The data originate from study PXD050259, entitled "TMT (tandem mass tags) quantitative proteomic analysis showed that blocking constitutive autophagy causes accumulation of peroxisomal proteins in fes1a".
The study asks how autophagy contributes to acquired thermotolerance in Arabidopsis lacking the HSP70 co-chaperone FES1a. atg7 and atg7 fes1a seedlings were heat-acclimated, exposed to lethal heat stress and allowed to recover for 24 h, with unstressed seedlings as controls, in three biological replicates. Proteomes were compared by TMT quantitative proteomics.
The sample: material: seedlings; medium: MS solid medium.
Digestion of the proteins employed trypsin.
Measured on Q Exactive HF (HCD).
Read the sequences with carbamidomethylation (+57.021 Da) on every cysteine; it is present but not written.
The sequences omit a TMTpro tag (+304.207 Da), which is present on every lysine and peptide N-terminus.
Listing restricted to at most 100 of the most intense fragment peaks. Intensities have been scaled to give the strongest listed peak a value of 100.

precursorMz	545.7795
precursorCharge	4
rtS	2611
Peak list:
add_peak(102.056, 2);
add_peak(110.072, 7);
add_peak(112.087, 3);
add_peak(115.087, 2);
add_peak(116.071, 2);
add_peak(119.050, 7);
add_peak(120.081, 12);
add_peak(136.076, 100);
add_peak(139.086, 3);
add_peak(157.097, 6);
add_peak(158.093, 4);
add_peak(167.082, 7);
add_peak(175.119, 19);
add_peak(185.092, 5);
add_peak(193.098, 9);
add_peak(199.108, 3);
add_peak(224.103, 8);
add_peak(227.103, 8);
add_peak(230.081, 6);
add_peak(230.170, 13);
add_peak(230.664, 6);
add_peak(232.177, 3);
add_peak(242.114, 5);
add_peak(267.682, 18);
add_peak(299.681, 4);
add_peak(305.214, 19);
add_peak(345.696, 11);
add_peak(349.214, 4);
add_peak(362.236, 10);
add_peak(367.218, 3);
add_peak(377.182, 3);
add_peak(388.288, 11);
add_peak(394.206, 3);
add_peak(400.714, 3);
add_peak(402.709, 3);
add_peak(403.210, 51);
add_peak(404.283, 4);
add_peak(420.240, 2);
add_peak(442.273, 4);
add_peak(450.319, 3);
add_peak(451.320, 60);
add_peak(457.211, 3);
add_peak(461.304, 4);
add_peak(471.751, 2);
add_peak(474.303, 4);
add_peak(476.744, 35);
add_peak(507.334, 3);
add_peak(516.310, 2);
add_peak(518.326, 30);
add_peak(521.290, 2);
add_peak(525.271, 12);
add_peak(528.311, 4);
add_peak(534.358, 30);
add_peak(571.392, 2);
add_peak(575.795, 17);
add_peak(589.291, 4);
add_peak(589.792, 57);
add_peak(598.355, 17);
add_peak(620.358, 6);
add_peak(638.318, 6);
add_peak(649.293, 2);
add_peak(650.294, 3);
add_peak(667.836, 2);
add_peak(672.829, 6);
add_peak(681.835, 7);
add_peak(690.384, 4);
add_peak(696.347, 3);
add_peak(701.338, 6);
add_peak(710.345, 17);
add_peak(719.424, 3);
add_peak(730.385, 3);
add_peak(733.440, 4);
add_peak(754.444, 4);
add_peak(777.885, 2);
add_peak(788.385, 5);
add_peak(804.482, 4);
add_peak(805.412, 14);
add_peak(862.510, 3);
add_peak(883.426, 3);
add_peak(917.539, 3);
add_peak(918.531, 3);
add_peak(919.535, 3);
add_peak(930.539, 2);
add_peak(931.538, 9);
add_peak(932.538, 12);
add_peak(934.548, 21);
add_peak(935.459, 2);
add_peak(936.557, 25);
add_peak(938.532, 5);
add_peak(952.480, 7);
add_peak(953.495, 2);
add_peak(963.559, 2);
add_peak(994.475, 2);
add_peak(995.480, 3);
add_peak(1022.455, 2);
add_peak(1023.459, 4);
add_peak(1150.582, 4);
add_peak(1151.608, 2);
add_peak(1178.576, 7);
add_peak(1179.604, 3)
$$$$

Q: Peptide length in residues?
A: A total of 13 residues.

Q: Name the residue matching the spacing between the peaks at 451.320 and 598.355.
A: gap=147.035; residue=methionine (M) with oxidation; residue mass=147.035

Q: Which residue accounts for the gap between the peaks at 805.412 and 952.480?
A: They sit 147.068 apart, and that matches phenylalanine (F) (residue mass 147.068).

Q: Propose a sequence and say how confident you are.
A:
  RNDDFPEPSGYM(ox)K [99%]

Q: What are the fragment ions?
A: 102.06 -> E immonium; 112.09 -> R-17 immonium; 120.08 -> F immonium; 136.08 -> Y immonium; 157.10 -> int. PS-28; 167.08 -> int. PS-18; 185.09 -> int. PS; 199.11 -> int. PE-28; 224.10 -> int. PSG-18; 227.10 -> int. PE; 242.11 -> int. PSG; 267.68 -> y2-64^2+; 299.68 -> y2^2+; 305.21 -> whole tag; 345.70 -> b3^2+; 394.21 -> b4-18^2+; 403.21 -> b4^2+; 451.32 -> y1; 476.74 -> b5^2+; 525.27 -> b6^2+; 534.36 -> y2-64; 589.79 -> b7^2+; 598.36 -> y2; 638.32 -> b8^2+; 672.83 -> b9-18^2+; 681.84 -> b9^2+; 690.38 -> b3; 701.34 -> b10-18^2+; 710.35 -> b10^2+; 754.44 -> y4-64; 788.39 -> b4-17; 805.41 -> b4; 935.46 -> b5-17; 938.53 -> y6-64; 952.48 -> b5; 1150.58 -> a7; 1178.58 -> b7

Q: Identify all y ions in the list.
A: y1 and y2.

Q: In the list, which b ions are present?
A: b3, b4, b5, b6, b7, b8, b9 and b10.

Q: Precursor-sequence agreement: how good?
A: That is an error of +1.1 ppm, since the calculated m/z is 545.7789.